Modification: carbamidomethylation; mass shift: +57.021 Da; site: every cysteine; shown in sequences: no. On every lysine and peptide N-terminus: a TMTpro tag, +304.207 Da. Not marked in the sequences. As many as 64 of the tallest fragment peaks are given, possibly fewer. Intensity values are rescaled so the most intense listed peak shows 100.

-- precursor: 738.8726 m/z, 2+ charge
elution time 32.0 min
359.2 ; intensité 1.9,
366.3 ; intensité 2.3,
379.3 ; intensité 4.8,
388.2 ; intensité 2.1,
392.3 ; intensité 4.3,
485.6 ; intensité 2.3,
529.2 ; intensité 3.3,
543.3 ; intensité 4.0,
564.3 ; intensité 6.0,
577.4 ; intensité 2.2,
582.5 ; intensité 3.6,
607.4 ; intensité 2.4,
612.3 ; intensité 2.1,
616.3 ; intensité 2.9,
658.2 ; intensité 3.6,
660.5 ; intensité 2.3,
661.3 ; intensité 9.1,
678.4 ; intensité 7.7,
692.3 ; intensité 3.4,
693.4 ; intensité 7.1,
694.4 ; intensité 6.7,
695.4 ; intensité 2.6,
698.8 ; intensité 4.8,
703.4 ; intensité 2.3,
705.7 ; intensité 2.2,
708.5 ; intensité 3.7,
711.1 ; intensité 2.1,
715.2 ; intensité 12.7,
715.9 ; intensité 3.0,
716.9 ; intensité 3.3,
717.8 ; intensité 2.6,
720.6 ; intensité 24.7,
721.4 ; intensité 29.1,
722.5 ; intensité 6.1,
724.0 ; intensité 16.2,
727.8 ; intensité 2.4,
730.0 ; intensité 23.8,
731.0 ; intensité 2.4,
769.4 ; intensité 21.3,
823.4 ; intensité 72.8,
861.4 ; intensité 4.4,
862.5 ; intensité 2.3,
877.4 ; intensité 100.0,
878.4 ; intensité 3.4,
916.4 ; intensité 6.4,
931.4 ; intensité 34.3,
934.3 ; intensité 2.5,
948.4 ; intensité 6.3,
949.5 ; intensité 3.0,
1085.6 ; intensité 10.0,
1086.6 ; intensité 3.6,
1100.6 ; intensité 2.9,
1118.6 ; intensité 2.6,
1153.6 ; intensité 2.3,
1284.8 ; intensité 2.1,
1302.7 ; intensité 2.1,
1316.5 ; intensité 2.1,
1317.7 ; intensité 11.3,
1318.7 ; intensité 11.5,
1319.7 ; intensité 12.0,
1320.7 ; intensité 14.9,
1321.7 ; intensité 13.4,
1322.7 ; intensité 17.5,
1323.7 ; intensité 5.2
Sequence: SHSGSSSPSPSR (0.90)
PTMs: only the fixed ones
Error: +1.2 ppm
Backbone bonds with an ion: 6 of 11
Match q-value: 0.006
Protein: Serine/arginine repetitive matrix protein 2 (SRRM2, Q9UQ35)
Taxon: Homo sapiens
Precursor neutral mass: 1475.731 Da
Residues whose order the peaks leave open: G4-S7, P8-S9, P10-S11
What each peak is:
359.2 ; intensité 1.9 "y3+",
366.3 ; intensité 2.3 "unassigned",
379.3 ; intensité 4.8 "unassigned",
388.2 ; intensité 2.1 "unassigned",
392.3 ; intensité 4.3 "b1+",
485.6 ; intensité 2.3 "unassigned",
529.2 ; intensité 3.3 "b2+",
543.3 ; intensité 4.0 "y5+",
564.3 ; intensité 6.0 "unassigned",
577.4 ; intensité 2.2 "unassigned",
582.5 ; intensité 3.6 "unassigned",
607.4 ; intensité 2.4 "unassigned",
612.3 ; intensité 2.1 "y6-H2O+",
616.3 ; intensité 2.9 "b3+",
658.2 ; intensité 3.6 "unassigned",
660.5 ; intensité 2.3 "unassigned",
661.3 ; intensité 9.1 "unassigned",
678.4 ; intensité 7.7 "unassigned",
692.3 ; intensité 3.4 "unassigned",
693.4 ; intensité 7.1 "unassigned",
694.4 ; intensité 6.7 "unassigned",
695.4 ; intensité 2.6 "unassigned",
698.8 ; intensité 4.8 "unassigned",
703.4 ; intensité 2.3 "unassigned",
705.7 ; intensité 2.2 "unassigned",
708.5 ; intensité 3.7 "unassigned",
711.1 ; intensité 2.1 "unassigned",
715.2 ; intensité 12.7 "unassigned",
715.9 ; intensité 3.0 "unassigned",
716.9 ; intensité 3.3 "unassigned",
717.8 ; intensité 2.6 "unassigned",
720.6 ; intensité 24.7 "unassigned",
721.4 ; intensité 29.1 "unassigned",
722.5 ; intensité 6.1 "unassigned",
724.0 ; intensité 16.2 "unassigned",
727.8 ; intensité 2.4 "unassigned",
730.0 ; intensité 23.8 "prec-H2O++",
731.0 ; intensité 2.4 "unassigned",
769.4 ; intensité 21.3 "unassigned",
823.4 ; intensité 72.8 "unassigned",
861.4 ; intensité 4.4 "y9+",
862.5 ; intensité 2.3 "y9+ 13C",
877.4 ; intensité 100.0 "unassigned",
878.4 ; intensité 3.4 "unassigned",
916.4 ; intensité 6.4 "b7-H2O+",
931.4 ; intensité 34.3 "y10-NH3+",
934.3 ; intensité 2.5 "b7+",
948.4 ; intensité 6.3 "y10+",
949.5 ; intensité 3.0 "y10+ 13C",
1085.6 ; intensité 10.0 "y11+",
1086.6 ; intensité 3.6 "y11+ 13C",
1100.6 ; intensité 2.9 "b9-H2O+",
1118.6 ; intensité 2.6 "b9+",
1153.6 ; intensité 2.3 "unassigned",
1284.8 ; intensité 2.1 "b11-H2O+",
1302.7 ; intensité 2.1 "b11+",
1316.5 ; intensité 2.1 "unassigned",
1317.7 ; intensité 11.3 "unassigned",
1318.7 ; intensité 11.5 "unassigned",
1319.7 ; intensité 12.0 "unassigned",
1320.7 ; intensité 14.9 "unassigned",
1321.7 ; intensité 13.4 "unassigned",
1322.7 ; intensité 17.5 "unassigned",
1323.7 ; intensité 5.2 "unassigned"

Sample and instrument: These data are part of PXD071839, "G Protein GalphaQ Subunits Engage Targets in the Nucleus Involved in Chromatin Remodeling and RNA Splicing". The sample was taken from Homo sapiens. Sample conditions: strain: HEK293A; material: cells; extract: streptavidin pulldown of biotinylated proteins; multiplexed conditions: Galphaq(Q209L)-TurboID, Galphaq(wild type)-TurboID, TurboID-CaaX control. Protein digestion was performed with trypsin. Fragmentation: CID; instrument: Orbitrap Fusion. Fragment m/z values are accurate only to about 0.5.